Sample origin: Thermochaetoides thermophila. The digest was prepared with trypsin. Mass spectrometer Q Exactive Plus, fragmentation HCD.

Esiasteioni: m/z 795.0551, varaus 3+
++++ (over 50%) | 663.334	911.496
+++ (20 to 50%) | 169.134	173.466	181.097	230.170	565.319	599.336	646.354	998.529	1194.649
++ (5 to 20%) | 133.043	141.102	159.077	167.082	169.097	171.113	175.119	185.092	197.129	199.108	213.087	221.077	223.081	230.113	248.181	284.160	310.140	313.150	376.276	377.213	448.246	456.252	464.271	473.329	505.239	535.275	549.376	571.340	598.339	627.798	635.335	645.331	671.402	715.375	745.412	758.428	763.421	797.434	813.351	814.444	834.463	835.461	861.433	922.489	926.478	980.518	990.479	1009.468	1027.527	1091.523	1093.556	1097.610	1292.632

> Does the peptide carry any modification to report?
Yes, the peptide has a TMT 6/10/11-plex tag on the N-terminus, oxidation on M1 and phosphorylation on S14.

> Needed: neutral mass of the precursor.
Result 2382.143 Da; calc: (m/z − 1.00728) × 3.

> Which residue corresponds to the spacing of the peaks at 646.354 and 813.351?
gap=166.997; residue=serine (S) with phosphorylation; residue mass=166.998

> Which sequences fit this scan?
- [+229.1629]-M[+15.9949]ASQPTETPVSPVS[+79.9663]PTATTR (98%)

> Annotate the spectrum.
{"159.077": "internal AS", "167.082": "internal SP-H2O", "169.134": "internal PV-CO", "171.113": "internal PT-CO", "175.119": "y1", "181.097": "internal PT-H2O", "185.092": "internal SP", "197.129": "internal PV", "199.108": "internal PT", "230.170": "tag ion", "284.160": "internal PVS", "313.150": "internal SQP", "448.246": "b2", "456.252": "y9-H3PO4++", "505.239": "y9++", "535.275": "b3", "599.336": "b4-CH4SO", "635.335": "a4", "645.331": "b4-H2O", "646.354": "y6", "663.334": "b4", "715.375": "y7-H3PO4", "797.434": "b6-CH4SO", "813.351": "y7", "814.444": "y8-H3PO4", "861.433": "b6", "911.496": "y9-H3PO4", "926.478": "b7-CH4SO", "990.479": "b7", "998.529": "y10-H3PO4", "1009.468": "y9", "1027.527": "b8-CH4SO", "1091.523": "b8", "1097.610": "y11-H3PO4", "1194.649": "y12-H3PO4", "1292.632": "y12"}

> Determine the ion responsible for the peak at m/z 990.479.
m/z 990.479: b7, the first 7 residues (MASQPTE), charge 1+.